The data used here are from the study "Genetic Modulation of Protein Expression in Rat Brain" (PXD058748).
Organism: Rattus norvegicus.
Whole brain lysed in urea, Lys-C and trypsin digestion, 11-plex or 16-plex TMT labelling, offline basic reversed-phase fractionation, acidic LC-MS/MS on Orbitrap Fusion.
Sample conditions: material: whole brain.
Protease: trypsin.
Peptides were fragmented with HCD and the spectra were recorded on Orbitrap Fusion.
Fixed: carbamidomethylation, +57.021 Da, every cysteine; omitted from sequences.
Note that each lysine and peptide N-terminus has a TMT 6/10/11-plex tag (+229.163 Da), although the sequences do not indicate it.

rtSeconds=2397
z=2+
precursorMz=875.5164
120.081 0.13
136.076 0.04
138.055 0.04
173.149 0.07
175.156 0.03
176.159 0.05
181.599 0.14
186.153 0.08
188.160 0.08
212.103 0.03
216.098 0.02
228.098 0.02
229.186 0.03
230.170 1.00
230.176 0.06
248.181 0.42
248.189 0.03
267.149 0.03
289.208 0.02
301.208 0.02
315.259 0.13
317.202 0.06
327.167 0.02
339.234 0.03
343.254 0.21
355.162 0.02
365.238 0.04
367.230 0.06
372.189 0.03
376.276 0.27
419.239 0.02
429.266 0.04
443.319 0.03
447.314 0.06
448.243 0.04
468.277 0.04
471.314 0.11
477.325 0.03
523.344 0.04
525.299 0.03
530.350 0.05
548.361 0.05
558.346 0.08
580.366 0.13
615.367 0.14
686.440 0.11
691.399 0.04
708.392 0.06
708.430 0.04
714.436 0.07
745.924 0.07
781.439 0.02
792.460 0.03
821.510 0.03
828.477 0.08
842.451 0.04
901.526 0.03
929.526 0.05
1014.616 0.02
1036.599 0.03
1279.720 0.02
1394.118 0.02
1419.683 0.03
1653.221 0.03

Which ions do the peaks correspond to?
120.081 immonium F, 230.170 cleaved tag, 315.259 a1, 343.254 b1, 372.189 internal QSGV, 376.276 y1, 443.319 a2, 471.314 b2, 523.344 y2, 530.350 a3, 558.346 b3, 580.366 y3, 615.367 b4, 686.440 a5, 691.399 y4-NH3, 708.430 y4, 714.436 b5, 821.510 y5, 828.477 b6, 901.526 a7, 929.526 b7, 1036.599 y7, 1279.720 y10

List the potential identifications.
LQSGVNTLQGFK
ID confidence: 99%
Competing matches: nothing close

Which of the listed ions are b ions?
b1, b2, b3, b4, b5, b6 and b7.